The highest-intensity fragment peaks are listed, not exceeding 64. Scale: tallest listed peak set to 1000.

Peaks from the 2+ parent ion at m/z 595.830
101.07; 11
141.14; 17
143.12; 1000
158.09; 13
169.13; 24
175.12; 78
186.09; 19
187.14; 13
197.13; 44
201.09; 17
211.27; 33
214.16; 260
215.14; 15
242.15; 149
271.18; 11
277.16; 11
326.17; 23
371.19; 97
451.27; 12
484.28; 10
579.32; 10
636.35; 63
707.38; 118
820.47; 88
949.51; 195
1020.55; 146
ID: (+57.02)-IAEIAGQYLR
Match probability: 70%
Not ruled out: (+57.02)-LAEIAGQYLR (prob. 20%)
Neutral mass: 1189.645 Da
Fragment ions (first sequence):
101.07 Q immonium
143.12 a1
158.09 y1-NH3
175.12 y1
186.09 int GQ
201.09 int AE
214.16 a2
242.15 b2
271.18 y2-NH3
277.16 int YL
371.19 b3
451.27 y3
484.28 b4
579.32 y4
636.35 y5
707.38 y6
820.47 y7
949.51 y8
1020.55 y9

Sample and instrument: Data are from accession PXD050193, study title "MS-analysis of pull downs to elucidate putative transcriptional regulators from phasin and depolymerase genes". The sample was obtained from Cupriavidus necator H16. Enzymatic digestion was performed using trypsin. Analysis was carried out on Q Exactive HF. Note that fragments of known charge are reported as if singly charged.